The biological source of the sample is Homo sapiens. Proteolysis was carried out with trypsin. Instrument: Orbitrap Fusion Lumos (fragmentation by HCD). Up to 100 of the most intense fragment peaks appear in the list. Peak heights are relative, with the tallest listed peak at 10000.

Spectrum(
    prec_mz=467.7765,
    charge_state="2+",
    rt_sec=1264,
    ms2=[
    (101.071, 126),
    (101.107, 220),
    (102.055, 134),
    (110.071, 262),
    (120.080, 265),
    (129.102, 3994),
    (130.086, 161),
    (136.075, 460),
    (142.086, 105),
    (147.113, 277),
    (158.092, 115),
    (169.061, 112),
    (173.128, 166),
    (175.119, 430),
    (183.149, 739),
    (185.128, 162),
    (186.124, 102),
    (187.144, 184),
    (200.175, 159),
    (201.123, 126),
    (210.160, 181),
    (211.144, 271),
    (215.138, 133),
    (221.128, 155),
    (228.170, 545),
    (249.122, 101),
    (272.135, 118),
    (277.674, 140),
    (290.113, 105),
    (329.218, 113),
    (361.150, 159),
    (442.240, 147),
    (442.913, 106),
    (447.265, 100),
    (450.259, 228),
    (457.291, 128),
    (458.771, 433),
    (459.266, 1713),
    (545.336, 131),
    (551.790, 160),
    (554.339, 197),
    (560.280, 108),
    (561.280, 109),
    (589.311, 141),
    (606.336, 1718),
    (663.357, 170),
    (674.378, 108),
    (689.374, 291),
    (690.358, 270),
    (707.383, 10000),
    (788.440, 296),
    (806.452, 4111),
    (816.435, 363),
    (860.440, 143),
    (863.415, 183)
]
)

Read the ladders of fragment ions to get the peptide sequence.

From precursor m/z 467.7765 and charge 2+, the neutral mass comes to 933.538 Da.

y series from the C-terminal end, starting value H2O + H+ (19.018):
y1 175.119: +156.101 = R
y 459.266: +284.147 = a gap (could be F + H, or Q + R, in either order)
y 606.336: +147.070 = F
y 707.383: +101.047 = T
y 806.452: +99.069 = V
From the final y ion to the full peptide (MH+): 128.09 = K

b ions: N-terminus first, starting mass one proton (1.007):
b2 228.170: +227.163 = a gap (could be K + V, in either order)
b3 329.218: +101.048 = T

So far the sequence reads KVTF[gap 284.147]R, with masses in place of the unread parts.

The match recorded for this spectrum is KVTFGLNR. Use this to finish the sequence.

GLN accounts for the 284.147 gap (calc. 284.148).
Peptide mass: 933.540 Da (calculated).

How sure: 99%
Peak labels: 175.119 y1; 459.266 y4; 606.336 y5; 707.383 y6; 806.452 y7; 228.170 b2; 329.218 b3; 158.092 y1-NH3; 272.135 y2-NH3; 442.240 y4-NH3; 589.311 y5-NH3; 689.374 y6-H2O; 690.358 y6-NH3; 788.440 y7-H2O; 210.160 b2-H2O; 211.144 b2-NH3; 101.107 a1; 200.175 a2; 458.771 p-H2O 2+; 173.128 internal-VT-CO; 201.123 internal-VT; 221.128 internal-TF-CO; 249.122 internal-TF; 120.080 Imm-F